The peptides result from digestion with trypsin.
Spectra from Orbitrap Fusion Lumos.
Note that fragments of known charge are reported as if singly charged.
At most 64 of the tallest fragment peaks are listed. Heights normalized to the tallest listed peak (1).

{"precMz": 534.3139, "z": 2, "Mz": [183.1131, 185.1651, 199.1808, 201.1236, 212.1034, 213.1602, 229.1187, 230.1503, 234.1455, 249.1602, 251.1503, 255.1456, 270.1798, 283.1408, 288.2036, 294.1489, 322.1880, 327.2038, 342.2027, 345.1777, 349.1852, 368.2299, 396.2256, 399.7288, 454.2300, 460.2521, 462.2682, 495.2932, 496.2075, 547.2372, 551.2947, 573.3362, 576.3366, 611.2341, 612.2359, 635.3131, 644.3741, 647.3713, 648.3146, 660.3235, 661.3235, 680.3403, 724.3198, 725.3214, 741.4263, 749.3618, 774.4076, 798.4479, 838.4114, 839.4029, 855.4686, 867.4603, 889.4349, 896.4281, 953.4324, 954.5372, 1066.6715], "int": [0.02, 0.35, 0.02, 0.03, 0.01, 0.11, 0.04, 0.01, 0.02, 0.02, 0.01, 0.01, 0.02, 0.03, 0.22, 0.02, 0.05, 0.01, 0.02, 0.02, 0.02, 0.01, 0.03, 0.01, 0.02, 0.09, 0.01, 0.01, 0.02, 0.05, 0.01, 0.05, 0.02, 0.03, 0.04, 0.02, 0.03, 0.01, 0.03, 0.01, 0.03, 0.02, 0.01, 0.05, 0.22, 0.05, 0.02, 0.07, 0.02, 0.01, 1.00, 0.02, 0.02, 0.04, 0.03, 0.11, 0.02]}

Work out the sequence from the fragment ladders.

Precursor m/z 534.3139 at 2+ works out to 1066.613 Da neutral mass.

y ladder as read from the C-terminus, with water plus a proton (19.018) as the base:
y2 288.2036: +269.1858 = a gap (could be L/I + R, in either order)
y4 460.2521: +172.0485 = a gap (could be D + G, in either order)
y5 573.3362: +113.0841 = L/I
y6 644.3741: +71.0379 = A
y7 741.4263: +97.0522 = P
y8 798.4479: +57.0216 = G
y9 855.4686: +57.0207 = G
y10 954.5372: +99.0686 = V
Whole peptide (MH+) minus the last y ion: 113.08 = L/I

b-ion series, N-terminus onward, starting at 1.007 (a proton):
b2 213.1602: +212.1529 = a gap (could be L/I + V, in either order)
b3 270.1798: +57.0196 = G
b4 327.2038: +57.0240 = G
b6 495.2932: +168.0894 = a gap (could be A + P, in either order)

Reading, N- to C-terminus: LVGGPAL<gap 172.0485><gap 269.1858> (unresolved stretches are given as masses). L stands for leucine or isoleucine, which have the same mass.

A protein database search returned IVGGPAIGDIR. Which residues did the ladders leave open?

Gap 172.0485 -> GD (172.048)
Gap 269.1858 -> IR (269.185)
Total: 1066.613 Da calculated, 1066.613 Da from the precursor.

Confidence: 0.99
Peaks accounted for:
y2	288.20
y4	460.25
y5	573.34
y6	644.37
y7	741.43
y8	798.45
y8++	399.73
y9	855.47
y10	954.54
b2	213.16
b3	270.18
b4	327.20
b6	495.29
a2	185.17
int(DI-CO)	201.12
int(GGP)	212.10
int(DI)	229.12
int(GGPA)	283.14
int(PAIGD)	454.23